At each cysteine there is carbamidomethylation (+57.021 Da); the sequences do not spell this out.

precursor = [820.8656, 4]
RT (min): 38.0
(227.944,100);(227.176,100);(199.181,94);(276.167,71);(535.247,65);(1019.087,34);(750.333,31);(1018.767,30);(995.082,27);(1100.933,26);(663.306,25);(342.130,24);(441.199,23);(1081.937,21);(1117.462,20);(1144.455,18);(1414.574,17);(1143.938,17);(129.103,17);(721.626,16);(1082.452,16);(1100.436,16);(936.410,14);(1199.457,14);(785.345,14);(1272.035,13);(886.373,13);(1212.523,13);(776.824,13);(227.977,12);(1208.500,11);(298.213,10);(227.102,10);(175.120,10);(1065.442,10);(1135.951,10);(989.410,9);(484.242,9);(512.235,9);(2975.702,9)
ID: LLAPEDVKQSPDEFCHSDFEDASQGSDTR [0.99]
Formula: C137H206N38O54S; Calculated mass: 3279.4262 Da; Share of listed intensity explained: 65%; Source protein: BTB/POZ domain-containing protein KCTD16 (Kctd16, Q5DTY9); Species: Mus musculus; Residues whose order the peaks leave open: P4-V7, K8-Q9, P11-H16, S17-D18, D21-A22, G25-D27
Annotation:
175.12  y1
276.17  y2
535.25  y5
663.31  y6
750.33  y7
936.41  y9
1065.44  y10
1212.52  y11
1414.57  y13
1100.44  y19++
1143.94  y20++
1272.04  y22++
995.08  y26+++
1018.77  y27+++
227.18  b2
298.21  b3
1199.46  y21-NH3++
199.18  a2
227.10  int. PE
342.13  int. PED
441.20  int. PEDV
1100.93  y19++ isotope

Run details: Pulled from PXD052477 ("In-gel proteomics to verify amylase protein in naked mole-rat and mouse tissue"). The study covers Mus musculus and Heterocephalus glaber. Conditions of this sample: extract: in-gel tryptic digest. The enzyme used for digestion was trypsin. Instrument used: Orbitrap Exploris 480. Fragmentation used: HCD.